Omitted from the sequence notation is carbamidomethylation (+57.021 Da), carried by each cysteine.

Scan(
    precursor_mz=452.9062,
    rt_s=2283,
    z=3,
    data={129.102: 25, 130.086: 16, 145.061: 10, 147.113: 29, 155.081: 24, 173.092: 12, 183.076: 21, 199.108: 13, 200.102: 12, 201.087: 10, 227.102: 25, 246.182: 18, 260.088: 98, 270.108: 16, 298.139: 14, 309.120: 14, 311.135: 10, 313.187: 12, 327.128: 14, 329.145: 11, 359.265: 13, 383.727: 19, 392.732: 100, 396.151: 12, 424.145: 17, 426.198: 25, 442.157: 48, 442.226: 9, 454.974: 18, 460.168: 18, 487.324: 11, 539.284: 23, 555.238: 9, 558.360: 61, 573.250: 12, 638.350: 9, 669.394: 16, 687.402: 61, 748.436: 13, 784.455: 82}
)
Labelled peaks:
ion	m/z
y1	147.113
y2	246.182
y3	359.265
y4	487.324
y5	558.360
y6	687.402
y7	784.455
y7(2+)	392.732
b2	201.087
b5	460.168
b6	573.250
y1-H2O	129.102
y1-NH3	130.086
y6-H2O	669.394
y7-H2O(2+)	383.727
b2-H2O	183.076
b3-H2O	270.108
b4-H2O	327.128
b5-H2O	442.157
b6-H2O	555.238
a2	173.092
internal-SG	145.061
internal-PE-CO	199.108
internal-AQ	200.102
internal-PE	227.102
internal-SGD	260.088
internal-PEA	298.139
internal-EAQ-H2O	311.135
internal-AQI	313.187
internal-EAQ	329.145
internal-PEAQ	426.198
internal-EAQI	442.226
internal-PEAQI	539.284
internal-PEAQIV	638.350
Proposed sequence: EASGDLPEAQIVK
Confidence: very strong, 99%
Precursor error: +2.6 ppm
Intensity explained: 90%
Cleavages seen: 9 of 12
From protein: Nuclear pore complex protein Nup98-Nup96 (NUP98, P52948)
Location: 1255-1267
Organism: Homo sapiens
Observed mass: 1355.697 Da
Order not fixed by the main ion series: E1-A2, S3-D5

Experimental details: Sample organism: Homo sapiens. The digesting enzyme was trypsin. Fragmented by HCD.